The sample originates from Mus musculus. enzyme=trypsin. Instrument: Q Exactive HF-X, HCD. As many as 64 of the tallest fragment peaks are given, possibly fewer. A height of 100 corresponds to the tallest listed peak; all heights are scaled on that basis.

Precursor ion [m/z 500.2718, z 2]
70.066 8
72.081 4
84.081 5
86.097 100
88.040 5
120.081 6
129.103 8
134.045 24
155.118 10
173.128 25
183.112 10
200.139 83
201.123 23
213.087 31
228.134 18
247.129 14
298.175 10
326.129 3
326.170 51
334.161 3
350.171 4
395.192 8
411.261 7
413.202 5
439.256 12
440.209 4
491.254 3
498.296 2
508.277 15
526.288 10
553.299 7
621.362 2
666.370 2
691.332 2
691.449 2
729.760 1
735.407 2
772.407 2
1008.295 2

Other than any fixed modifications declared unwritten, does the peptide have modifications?
The answer is no.

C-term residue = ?
Aspartate [D].

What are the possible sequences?
NIPDIISLD, confident, 99%

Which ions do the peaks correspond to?
70.07: immonium P, 86.10: immonium L/I, 88.04: immonium D, 134.05: y1, 173.13: internal-IS-CO, 183.11: internal-IS-H2O, 200.14: a2, 201.12: internal-IS, 213.09: internal-PD, 228.13: b2, 247.13: y2, 326.17: internal-IPD, 334.16: y3, 439.26: internal-IPDI, 440.21: b4, 526.29: internal-PDIIS, 553.30: b5, 735.41: b7-H2O, 772.41: y7

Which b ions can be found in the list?
b2, b4 and b5.

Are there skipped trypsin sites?
Zero missed sites.

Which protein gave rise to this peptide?
E3 SUMO-protein ligase PIAS2 (Pias2, Q8C5D8), residues 613 to 621.

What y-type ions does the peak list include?
y1, y2, y3 and y7.